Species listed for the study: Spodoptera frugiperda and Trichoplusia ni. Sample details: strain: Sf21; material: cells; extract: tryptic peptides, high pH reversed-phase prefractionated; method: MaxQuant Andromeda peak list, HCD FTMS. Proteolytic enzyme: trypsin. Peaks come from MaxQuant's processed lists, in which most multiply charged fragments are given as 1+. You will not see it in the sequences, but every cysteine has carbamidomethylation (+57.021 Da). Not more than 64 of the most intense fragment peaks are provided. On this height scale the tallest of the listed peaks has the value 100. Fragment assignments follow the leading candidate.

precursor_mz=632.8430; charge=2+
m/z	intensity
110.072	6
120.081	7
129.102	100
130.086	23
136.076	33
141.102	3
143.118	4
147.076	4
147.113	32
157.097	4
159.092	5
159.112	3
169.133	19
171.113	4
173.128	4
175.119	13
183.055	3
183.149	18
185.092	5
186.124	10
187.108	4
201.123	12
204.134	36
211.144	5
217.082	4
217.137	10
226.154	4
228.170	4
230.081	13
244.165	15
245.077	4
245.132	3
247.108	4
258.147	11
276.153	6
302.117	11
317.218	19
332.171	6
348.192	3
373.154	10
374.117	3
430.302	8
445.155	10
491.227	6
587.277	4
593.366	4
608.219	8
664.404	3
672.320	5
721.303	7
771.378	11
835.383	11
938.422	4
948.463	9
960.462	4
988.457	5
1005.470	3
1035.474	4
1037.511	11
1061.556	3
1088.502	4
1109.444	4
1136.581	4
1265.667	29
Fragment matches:
* 147.11 = y1 +K
* 204.13 = y2 +G
* 317.22 = y3 +L
* 430.30 = y4 +L
* 593.37 = y5 +Y
* 664.40 = y6 +A
* 1037.51 = y9 +DEE
* 1136.58 = y10 +V
* 228.17 = b2 +KV
* 672.32 = b6
* 835.38 = b7 +Y
* 948.46 = b8 +L
* 1061.56 = b9 +L
* 129.10 = y1-H2O
* 130.09 = y1-NH3
* 186.12 = y2-H2O
* 187.11 = y2-NH3
* 211.14 = b2-NH3
* 348.19 = AYL internal
* 374.12 = DEE internal
* 445.16 = DEEA internal
* 136.08 = immonium Y
Possible identities:
- KVDEEAYLLGK | 0.99
PTMs: none; Intensity explained: 52%; Residues the ladder does not order: D3-E5